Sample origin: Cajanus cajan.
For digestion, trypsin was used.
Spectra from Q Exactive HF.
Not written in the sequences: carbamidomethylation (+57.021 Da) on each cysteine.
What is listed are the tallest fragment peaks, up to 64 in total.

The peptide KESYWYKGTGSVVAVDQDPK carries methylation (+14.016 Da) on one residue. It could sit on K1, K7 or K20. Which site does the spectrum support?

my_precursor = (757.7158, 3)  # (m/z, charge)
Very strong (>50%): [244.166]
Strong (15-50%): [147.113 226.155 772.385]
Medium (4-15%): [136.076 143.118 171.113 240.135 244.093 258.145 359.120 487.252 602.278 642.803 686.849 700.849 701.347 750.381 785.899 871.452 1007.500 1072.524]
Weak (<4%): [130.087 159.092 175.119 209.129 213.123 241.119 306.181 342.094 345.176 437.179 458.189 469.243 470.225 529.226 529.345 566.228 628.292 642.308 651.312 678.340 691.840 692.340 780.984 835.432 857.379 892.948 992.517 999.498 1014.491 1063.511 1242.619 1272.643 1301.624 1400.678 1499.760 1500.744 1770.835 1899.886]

The modification sits at K7, so the peptide is KESYWYK[Methyl]GTGSVVAVDQDPK. ion(s): b2+ at 258.145, b6+ at 857.379 and y18++ at 1007.500 | fits: K7 | does not fit: K1. For y1+ at 147.113, y2+ at 244.166 and y7+ at 772.385, K7 gives a match and placement on K20 gives none.

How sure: 90%
Identified fragments:
- 147.113: y1+
- 244.166: y2+
- 487.252: y4+
- 602.278: y5+
- 701.347: y6+
- 772.385: y7+
- 871.452: y8+
- 1272.643: y13+
- 1007.500: y18++
- 258.145: b2+
- 345.176: b3+
- 857.379: b6+
- 999.498: b7+
- 1301.624: b11+
- 651.312: b11++
- 1400.678: b12+
- 700.849: b12++
- 1499.760: b13+
- 750.381: b13++
- 785.899: b14++
- 835.432: b15++
- 892.948: b16++
- 1014.491: b18++
- 130.087: y1-NH3+
- 226.155: y2-H2O+
- 469.243: y4-H2O+
- 470.225: y4-NH3+
- 1063.511: y19-NH3++
- 240.135: b2-H2O+
- 241.119: b2-NH3+
- 642.308: b11-H2O++
- 642.803: b11-NH3++
- 691.840: b12-H2O++
- 692.340: b12-NH3++
- 143.118: VA-CO internal
- 171.113: VA internal
- 244.093: DQ internal
- 306.181: YK[Methyl] internal
- 359.120: DQD internal
- 437.179: SYW internal
- 458.189: VDQD internal
- 566.228: ESYW internal
- 136.076: imm(Y)
- 159.092: imm(W)